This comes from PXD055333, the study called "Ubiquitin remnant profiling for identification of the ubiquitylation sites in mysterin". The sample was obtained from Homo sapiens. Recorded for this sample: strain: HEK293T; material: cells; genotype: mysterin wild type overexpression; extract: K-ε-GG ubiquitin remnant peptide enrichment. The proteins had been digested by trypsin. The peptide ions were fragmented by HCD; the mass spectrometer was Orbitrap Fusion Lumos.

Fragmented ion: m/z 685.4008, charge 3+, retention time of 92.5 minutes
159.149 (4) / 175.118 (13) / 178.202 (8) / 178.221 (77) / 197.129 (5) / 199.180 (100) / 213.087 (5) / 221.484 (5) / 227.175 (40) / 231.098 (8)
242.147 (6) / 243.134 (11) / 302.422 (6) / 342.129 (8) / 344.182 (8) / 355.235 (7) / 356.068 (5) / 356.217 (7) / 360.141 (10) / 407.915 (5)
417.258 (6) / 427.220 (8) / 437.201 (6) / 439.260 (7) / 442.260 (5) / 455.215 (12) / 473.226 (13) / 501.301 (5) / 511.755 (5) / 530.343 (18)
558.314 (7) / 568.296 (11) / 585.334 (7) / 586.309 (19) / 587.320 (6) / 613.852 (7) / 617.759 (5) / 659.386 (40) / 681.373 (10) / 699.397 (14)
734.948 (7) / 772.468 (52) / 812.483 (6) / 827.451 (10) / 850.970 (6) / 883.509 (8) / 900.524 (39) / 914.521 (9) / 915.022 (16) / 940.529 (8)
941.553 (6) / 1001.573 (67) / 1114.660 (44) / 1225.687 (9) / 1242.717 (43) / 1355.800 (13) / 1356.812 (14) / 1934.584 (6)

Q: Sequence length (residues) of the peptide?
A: Length: 16 residues.

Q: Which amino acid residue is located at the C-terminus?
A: Arginine [R].

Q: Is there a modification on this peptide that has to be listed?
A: The answer is yes: a diglycine remnant of ubiquitin on K15.

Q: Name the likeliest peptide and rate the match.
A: LIETELLQLTQLELK(gg)R
ID confidence: 99%
Runners-up: none

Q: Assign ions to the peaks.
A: 175.12 [y1] | 417.26 [y2] | 530.34 [y3] | 659.39 [y4] | 772.47 [y5] | 900.52 [y6] | 1001.57 [y7] | 1114.66 [y8] | 1242.72 [y9] | 1355.80 [y10] | 734.95 [y11 2+] | 914.52 [y14 2+] | 227.18 [b2] | 356.22 [b3] | 586.31 [b5] | 699.40 [b6] | 812.48 [b7] | 940.53 [b8] | 883.51 [y6-NH3] | 442.26 [y6-NH3 2+] | 1225.69 [y9-NH3] | 439.26 [b4-H2O] | 568.30 [b5-H2O] | 681.37 [b6-H2O] | 199.18 [a2] | 558.31 [a5] | 213.09 [int(ET-H2O)] | 231.10 [int(ET)] | 243.13 [int(IE)] | 342.13 [int(ETE-H2O)] | 344.18 [int(IET)] | 355.24 [int(LLQ)] | 360.14 [int(ETE)] | 473.23 [int(IETE)] | 915.02 [y14 2+ 13C] | 1356.81 [y10 13C]

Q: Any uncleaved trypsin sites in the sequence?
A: No site was missed.

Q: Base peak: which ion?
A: m/z 199.180: a2, the first 2 residues (LI), charge 1+, minus CO.